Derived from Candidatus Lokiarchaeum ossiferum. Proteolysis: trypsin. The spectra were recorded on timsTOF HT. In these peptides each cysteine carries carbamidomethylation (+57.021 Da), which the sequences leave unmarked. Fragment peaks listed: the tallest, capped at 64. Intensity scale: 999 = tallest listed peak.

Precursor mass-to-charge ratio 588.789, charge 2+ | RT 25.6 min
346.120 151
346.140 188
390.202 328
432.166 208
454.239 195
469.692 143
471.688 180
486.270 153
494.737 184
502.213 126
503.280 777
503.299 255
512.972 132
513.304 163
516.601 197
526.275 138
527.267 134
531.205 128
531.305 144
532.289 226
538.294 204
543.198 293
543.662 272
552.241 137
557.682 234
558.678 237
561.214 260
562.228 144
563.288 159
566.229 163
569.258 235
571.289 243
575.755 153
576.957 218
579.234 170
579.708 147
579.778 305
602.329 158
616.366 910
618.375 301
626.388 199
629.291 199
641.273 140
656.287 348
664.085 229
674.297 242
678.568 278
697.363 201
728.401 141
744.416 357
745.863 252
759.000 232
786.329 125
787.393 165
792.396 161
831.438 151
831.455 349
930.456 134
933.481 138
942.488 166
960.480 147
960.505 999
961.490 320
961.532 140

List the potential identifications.
#1 SEESQIIADGK: 0.99

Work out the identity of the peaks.
b3	346.120
y4	390.202
y5	503.280
b5-H2O	543.198
b5	561.214
precursor-H2O++	579.778
y6	616.366
b6-H2O	656.287
b6	674.297
y7	744.416
b7	787.393
y8	831.455
y9-H2O	942.488
y9	960.505

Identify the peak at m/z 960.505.
m/z 960.505: y9, the last 9 residues (ESQIIADGK), charge 1+.